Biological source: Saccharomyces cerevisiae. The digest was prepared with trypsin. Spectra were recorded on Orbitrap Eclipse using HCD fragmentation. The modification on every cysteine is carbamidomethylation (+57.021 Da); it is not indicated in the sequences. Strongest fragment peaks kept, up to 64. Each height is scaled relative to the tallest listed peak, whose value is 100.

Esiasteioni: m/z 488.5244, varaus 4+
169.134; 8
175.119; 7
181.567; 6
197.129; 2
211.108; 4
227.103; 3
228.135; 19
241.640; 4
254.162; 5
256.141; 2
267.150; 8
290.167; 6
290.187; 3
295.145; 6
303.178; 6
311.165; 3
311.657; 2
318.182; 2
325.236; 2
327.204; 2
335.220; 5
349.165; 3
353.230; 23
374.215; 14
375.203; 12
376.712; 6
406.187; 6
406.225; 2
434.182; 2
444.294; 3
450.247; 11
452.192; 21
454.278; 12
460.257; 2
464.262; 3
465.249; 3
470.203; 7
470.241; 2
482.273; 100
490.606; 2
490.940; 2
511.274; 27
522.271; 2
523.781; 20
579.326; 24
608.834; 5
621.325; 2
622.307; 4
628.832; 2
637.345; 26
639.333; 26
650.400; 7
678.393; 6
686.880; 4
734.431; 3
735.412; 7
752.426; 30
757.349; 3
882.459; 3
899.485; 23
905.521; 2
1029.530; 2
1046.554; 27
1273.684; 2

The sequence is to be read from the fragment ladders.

A precursor at m/z 488.5244 with charge 4+ means a neutral mass of 1950.068 Da.

y series from the C-terminal end, starting value H2O + H+ (19.018):
y1 175.119: +156.101 = R
y2 303.178: +128.059 = Q
y3 374.215: +71.037 = A
y4 511.274: +137.059 = H
y5 639.333: +128.059 = Q
y7 899.485: +260.152 = a gap (could be F + L/I, in either order)
y8 1046.554: +147.069 = F
y10 1273.684: +227.130 = a gap (could be A + R, or L/I + N, or Q + V, in either order)
Delta (MH+ - last y): 677.39 = a gap of unknown composition

b series, N-terminal residue first, counted from a proton (1.007):
b2 254.162: +253.155 = a gap (could be P + R, in either order)
b3 353.230: +99.068 = V
b4 482.273: +129.043 = E
b5 579.326: +97.053 = P
b6 678.393: +99.067 = V
b7 735.412: +57.019 = G
b ion 905.521: +170.109 = a gap (could be A + V, or G + L/I, in either order)

Combined: <gap 253.155>VEPVG<gap 170.109>F<gap 260.152>QHAQR. These steps give only the mass of each gap.

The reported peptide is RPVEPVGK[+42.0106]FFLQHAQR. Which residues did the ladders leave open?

RP accounts for the 253.155 gap (calc. 253.154).
K[+42.0106] accounts for the 170.109 gap (calc. 170.106).
FL accounts for the 260.152 gap (calc. 260.152).
Total: 1950.059 Da calculated, 1950.068 Da from the precursor.

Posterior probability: 99%
Marked peaks:
169.134: internal PV-CO
175.119: y1
197.129: internal PV
227.103: internal EP
228.135: internal GK[+42.0106]
241.640: b4²⁺
254.162: b2
256.141: y4²⁺
267.150: internal FF-CO
290.167: b5²⁺
290.187: internal K[+42.0106]F-CO
295.145: internal FF
303.178: y2
311.657: y5-NH3²⁺
318.182: internal K[+42.0106]F
325.236: a3
327.204: internal VGK[+42.0106]
335.220: b3-H2O
353.230: b3
374.215: y3
375.203: internal GK[+42.0106]F
376.712: y6²⁺
406.225: y9³⁺
450.247: y7²⁺
454.278: a4
464.262: b4-H2O
465.249: b4-NH3
482.273: b4
490.606: y12³⁺
490.940: y12³⁺ isotope
511.274: y4
522.271: internal GK[+42.0106]FF
523.781: y8²⁺
579.326: b5
608.834: y9²⁺
622.307: y5-NH3
628.832: y10-NH3²⁺
637.345: y10²⁺
639.333: y5
650.400: a6
678.393: b6
686.880: y11²⁺
735.412: b7
882.459: y7-NH3
899.485: y7
905.521: b8
1029.530: y8-NH3
1046.554: y8
1273.684: y10